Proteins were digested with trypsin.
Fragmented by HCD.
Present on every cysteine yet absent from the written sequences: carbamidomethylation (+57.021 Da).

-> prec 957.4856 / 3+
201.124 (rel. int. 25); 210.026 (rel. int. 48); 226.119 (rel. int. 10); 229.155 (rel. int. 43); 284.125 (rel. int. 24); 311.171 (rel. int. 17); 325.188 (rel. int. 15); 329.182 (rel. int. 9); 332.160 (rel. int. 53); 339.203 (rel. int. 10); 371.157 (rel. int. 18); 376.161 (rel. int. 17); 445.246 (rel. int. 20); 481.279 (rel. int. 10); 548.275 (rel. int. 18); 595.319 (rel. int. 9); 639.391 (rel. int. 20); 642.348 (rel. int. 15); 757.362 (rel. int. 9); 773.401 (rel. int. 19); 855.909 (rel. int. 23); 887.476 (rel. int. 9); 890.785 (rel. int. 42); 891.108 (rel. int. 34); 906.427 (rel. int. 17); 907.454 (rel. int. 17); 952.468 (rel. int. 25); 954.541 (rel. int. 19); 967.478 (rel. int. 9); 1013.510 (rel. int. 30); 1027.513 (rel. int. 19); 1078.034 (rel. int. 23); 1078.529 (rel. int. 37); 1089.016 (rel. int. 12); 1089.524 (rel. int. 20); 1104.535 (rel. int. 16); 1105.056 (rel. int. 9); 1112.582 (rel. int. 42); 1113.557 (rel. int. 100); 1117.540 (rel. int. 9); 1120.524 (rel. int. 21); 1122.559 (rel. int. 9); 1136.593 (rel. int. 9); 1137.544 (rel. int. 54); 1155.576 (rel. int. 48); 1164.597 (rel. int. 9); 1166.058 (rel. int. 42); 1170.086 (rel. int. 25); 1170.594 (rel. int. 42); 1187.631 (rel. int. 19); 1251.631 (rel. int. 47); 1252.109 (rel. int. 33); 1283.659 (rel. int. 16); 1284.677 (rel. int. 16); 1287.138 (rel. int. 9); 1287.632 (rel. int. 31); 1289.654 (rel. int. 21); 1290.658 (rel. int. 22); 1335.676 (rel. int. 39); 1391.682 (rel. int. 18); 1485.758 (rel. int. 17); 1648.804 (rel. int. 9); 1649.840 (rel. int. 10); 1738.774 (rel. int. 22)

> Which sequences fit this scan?
SIPAYLAETLYYAMKGAGTDDHTLIR
Confidence: 0.99

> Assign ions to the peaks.
y5 = 639.39 | y9 = 1027.51 | y11 = 1155.58 | y12 = 1283.66 | y12²⁺ = 642.35 | y14 = 1485.76 | y15 = 1648.80 | y16²⁺ = 906.43 | y18²⁺ = 1013.51 | y19²⁺ = 1078.03 | y20²⁺ = 1113.56 | y21²⁺ = 1170.09 | y22²⁺ = 1251.63 | y23²⁺ = 1287.14 | y24²⁺ = 1335.68 | y24³⁺ = 890.79 | b2 = 201.12 | y8-H2O = 952.47 | y11-H2O = 1137.54 | y20-H2O²⁺ = 1104.54 | internal-PAY = 332.16 | internal-IPAY = 445.25 | y19²⁺ isotope = 1078.53 | y21²⁺ isotope = 1170.59